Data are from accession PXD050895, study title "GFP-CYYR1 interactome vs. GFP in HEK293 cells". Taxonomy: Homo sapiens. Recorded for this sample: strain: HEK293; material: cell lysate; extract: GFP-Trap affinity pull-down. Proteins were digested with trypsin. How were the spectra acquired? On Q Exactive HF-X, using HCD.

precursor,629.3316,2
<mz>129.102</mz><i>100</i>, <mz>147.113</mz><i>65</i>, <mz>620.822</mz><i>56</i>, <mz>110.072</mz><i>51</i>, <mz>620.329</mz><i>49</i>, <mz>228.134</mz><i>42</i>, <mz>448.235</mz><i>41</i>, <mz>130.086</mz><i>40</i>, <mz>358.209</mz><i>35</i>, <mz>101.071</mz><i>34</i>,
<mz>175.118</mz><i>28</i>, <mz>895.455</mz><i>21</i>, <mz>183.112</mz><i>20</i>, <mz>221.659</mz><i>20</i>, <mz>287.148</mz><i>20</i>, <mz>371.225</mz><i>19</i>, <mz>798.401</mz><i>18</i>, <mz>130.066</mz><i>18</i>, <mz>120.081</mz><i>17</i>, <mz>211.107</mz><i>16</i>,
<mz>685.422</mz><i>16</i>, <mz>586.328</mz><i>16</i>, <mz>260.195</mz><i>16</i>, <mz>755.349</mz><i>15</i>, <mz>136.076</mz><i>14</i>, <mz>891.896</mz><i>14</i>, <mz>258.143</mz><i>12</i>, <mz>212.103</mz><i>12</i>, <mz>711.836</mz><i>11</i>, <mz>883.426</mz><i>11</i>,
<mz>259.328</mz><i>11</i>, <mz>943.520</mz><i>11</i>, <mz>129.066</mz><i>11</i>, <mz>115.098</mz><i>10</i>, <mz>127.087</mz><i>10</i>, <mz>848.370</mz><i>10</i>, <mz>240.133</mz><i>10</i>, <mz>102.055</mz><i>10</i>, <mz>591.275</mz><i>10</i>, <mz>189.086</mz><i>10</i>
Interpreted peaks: 147.113 is y1+ | 358.209 is y3+ | 943.520 is y8+ | 129.102 is y1-H2O+ | 130.086 is y1-NH3+ | 883.426 is b7-NH3+ | 101.071 is a1+ | 287.148 is a2+ | 620.329 is precursor-H2O++ | 620.822 is precursor-NH3++
Peptide call: QWTDKQLPNK
Match confidence: 0.90
Alternative assignments: none
Monoisotopic mass: 1256.6513 Da | Precursor error: -2.1 ppm | Measured neutral mass: 1256.649 Da